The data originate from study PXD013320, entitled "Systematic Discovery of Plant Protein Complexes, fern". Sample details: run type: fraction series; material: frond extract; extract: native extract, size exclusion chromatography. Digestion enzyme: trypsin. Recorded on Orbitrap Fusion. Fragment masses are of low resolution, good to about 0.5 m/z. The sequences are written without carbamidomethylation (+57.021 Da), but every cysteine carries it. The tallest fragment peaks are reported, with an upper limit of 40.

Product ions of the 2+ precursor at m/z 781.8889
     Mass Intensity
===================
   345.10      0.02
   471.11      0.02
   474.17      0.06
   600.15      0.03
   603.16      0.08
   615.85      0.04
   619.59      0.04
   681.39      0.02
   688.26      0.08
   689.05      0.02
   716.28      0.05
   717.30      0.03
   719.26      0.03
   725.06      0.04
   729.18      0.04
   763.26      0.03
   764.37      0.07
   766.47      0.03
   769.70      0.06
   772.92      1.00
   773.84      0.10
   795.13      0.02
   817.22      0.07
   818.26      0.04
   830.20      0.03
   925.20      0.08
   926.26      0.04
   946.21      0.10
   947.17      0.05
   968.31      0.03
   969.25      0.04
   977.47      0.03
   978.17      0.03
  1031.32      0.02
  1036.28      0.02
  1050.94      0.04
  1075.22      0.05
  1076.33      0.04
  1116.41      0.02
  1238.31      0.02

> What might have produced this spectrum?
QPVYEETLEELGR
Probability: 99%

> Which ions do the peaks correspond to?
precursor-H2O^2 = 772.92 | y8 = 946.21 | y5 = 603.16 | y7 = 817.22 | y4 = 474.17 | y8 M+1 = 947.17 | y6 = 716.28 | y7 M+1 = 818.26 | b6-NH3 = 729.18 | b5-NH3 = 600.15 | b7-NH3 = 830.20 | y6 M+1 = 717.30 | b4-NH3 = 471.11 | y10 = 1238.31 | y3 = 345.10

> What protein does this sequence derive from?
peptidylprolyl isomerase (KP509_32G007000, A0A8T2QSX5), residues 369 to 381.

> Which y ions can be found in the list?
y3, y4, y5, y6, y7, y8 and y10.